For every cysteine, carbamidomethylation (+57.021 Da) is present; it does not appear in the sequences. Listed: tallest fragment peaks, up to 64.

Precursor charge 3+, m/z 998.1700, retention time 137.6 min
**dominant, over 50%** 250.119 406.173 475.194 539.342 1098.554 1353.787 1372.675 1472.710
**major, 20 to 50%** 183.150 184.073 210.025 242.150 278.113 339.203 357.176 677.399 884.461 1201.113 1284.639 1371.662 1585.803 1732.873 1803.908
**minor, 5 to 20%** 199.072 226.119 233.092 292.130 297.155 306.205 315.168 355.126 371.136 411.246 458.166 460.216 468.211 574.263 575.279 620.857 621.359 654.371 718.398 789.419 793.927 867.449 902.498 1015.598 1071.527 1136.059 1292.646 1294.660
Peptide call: NYQSVLQDAGLAFITSWVDTEDHVRK
Certainty: very likely, 90%
Mods: none
Chemical formula: C133H202N36O43
Calculated mass: 2991.4726 Da
Intensity explained: 59%
Bond coverage: 13 of 25
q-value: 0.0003
Source protein: Complement C4-B (LOC106581002, A0A1S3NRS7)
Explained peaks: y4 at 539.34, y5 at 654.37, y7 at 884.46, y9 at 1098.55, y10 at 1284.64, y11 at 1371.66, y12 at 1472.71, y13 at 1585.80, y14 at 1732.87, y15 at 1803.91, y21^2+ at 1201.11, b2 at 278.11, b3 at 406.17, y19-H2O^2+ at 1071.53, y20-NH3^2+ at 1136.06, b4-H2O at 475.19, b5-H2O at 574.26, a2 at 250.12, internal LQ at 242.15, internal YQ at 292.13, internal QSV-H2O at 297.16, internal QSV at 315.17, internal LQD at 357.18

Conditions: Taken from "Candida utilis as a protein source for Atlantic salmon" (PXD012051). Taxonomy: Salmo salar. Recorded for this sample: material: blood plasma. Digest: trypsin. Analysis was carried out on Q Exactive.